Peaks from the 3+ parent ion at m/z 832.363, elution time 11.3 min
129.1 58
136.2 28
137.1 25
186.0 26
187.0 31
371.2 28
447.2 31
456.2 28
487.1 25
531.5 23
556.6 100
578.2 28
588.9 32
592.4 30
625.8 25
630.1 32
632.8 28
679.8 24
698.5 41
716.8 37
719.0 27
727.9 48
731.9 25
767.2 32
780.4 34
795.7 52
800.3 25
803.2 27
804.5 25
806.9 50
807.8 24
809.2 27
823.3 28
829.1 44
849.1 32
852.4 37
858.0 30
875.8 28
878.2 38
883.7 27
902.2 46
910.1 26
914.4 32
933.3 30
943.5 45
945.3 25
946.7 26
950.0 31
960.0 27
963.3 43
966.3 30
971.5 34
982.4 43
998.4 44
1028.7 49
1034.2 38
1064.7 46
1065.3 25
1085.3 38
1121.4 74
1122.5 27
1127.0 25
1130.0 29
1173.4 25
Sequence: AMQPHSAQNM[+15.9949]YVSTGNNNSGNTR
How sure: fair, 70%
Runners-up: AM[+15.9949]QPHSAQNMYVSTGNNNSGNTR (speculative, 15%)
Protein match: Eukaryotic translation initiation factor 4G1, isoform A (eIF4G1, O61380)
Taxon: Drosophila melanogaster
Observed mass: 2494.067 Da
Annotation for the leading candidate: 1121.4 is y11; 1034.2 is y10 or y19++; 447.2 is y4; 933.3 is y9; 966.3 is y18++; 136.2 is Imm-Y; 823.3 is y15++ or a8; 1122.5 is y11 M+1

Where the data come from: The study covers Drosophila melanogaster and Homo sapiens. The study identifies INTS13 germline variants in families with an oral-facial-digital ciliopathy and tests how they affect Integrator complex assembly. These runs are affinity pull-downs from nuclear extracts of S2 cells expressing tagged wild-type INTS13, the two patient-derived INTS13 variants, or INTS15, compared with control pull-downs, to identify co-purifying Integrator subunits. Sample conditions: strain: S2. For digestion, trypsin was used. Source instrument: Orbitrap Fusion. Low-resolution MS/MS; allow 0.5 m/z on fragment masses.